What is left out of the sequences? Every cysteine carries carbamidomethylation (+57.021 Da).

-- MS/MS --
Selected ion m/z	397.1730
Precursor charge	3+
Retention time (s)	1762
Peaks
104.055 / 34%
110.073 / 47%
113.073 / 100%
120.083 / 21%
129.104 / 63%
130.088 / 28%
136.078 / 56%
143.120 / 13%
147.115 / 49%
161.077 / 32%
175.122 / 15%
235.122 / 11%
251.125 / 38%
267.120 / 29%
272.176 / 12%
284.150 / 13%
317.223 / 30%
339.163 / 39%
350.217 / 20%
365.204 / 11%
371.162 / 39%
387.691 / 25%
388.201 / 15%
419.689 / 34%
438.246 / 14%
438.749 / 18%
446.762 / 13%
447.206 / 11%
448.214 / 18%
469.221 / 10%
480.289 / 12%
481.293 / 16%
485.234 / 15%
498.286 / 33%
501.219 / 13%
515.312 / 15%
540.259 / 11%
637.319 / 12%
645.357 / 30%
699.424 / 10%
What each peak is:
- 147.115: y1+ +K
- 371.162: y5++
- 419.689: y6++ +P
- 501.219: y7++ +Y
- 130.088: y1-NH3+
- 161.077: a2+
- 104.055: imm. M
- 110.073: imm. H
- 136.078: imm. Y
Best hit: GMYPHYM[+15.9949]M[+15.9949]K
Match confidence: secure
Modified residues: oxidation on M7 and oxidation on M8
Monoisotopic mass: 1188.4766 Da
Backbone bonds with an ion: 4 of 8
Order taken from the database: G1-M2, H5-M8

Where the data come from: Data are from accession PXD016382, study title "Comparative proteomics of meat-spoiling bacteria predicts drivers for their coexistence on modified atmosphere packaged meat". The sample: material: bacterial cells; medium: meat simulation medium; time: exponential growth phase. Proteins were digested with trypsin. For these measurements the instrument was Q Exactive HF-X and fragmentation was done by HCD.